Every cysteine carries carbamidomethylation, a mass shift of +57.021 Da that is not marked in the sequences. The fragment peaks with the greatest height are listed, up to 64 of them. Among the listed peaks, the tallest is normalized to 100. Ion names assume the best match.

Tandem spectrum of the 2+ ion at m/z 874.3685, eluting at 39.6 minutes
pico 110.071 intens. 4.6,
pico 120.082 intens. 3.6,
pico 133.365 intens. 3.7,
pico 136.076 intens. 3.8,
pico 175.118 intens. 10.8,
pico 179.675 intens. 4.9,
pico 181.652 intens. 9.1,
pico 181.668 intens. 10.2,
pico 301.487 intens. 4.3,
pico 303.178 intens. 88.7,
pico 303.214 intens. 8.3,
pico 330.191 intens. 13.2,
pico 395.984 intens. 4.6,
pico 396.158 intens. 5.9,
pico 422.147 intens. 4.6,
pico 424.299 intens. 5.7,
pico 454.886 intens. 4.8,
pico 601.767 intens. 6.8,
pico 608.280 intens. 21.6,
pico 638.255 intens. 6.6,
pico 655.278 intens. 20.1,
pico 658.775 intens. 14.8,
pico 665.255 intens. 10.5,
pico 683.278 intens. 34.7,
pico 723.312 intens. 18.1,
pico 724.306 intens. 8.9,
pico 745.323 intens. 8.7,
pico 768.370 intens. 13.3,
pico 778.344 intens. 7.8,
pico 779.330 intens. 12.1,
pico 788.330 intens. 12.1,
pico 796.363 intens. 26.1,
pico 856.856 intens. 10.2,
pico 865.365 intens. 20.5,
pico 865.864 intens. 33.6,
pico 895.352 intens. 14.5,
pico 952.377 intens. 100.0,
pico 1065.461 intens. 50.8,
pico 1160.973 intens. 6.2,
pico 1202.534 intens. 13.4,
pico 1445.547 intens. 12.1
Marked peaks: [(175.118, "y1 +R"), (303.178, "y2 +Q"), (608.280, "y4 +W(kyn)D"), (723.312, "y5 +D"), (895.352, "y7 +GD"), (952.377, "y8 +G"), (1065.461, "y9 +L"), (1202.534, "y10 +H"), (601.767, "y10²⁺"), (658.775, "y11²⁺ +N"), (788.330, "y14²⁺ +SGD"), (683.278, "b7"), (796.363, "b8 +L"), (1445.547, "b14"), (665.255, "b7-H2O"), (778.344, "b8-H2O"), (779.330, "b8-NH3"), (655.278, "a7"), (768.370, "a8"), (865.365, "precursor-H2O²⁺"), (865.864, "precursor-NH3²⁺"), (110.071, "immonium H")]
Putative IDs:
1) ATSGDNHLGGDDW(kyn)DQR [90%]
PTMs: oxidation to kynurenine on W13
Chemical formula: C69H102N24O30
Calculated mass: 1746.7194 Da
Precursor mass error: +1.8 ppm
Intensity explained: 81%
Backbone bonds with an ion: 10 of 15
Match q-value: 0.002
Taxon: Mycobacterium tuberculosis
Residues the ladder does not order: A1-T2, S3-D5, G10-D11, W13-D14

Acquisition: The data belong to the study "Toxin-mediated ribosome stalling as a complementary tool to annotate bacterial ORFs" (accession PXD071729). Material from Mycobacterium tuberculosis H37Rv was analysed. The protease used was trypsin. The peptides were measured on Orbitrap Eclipse.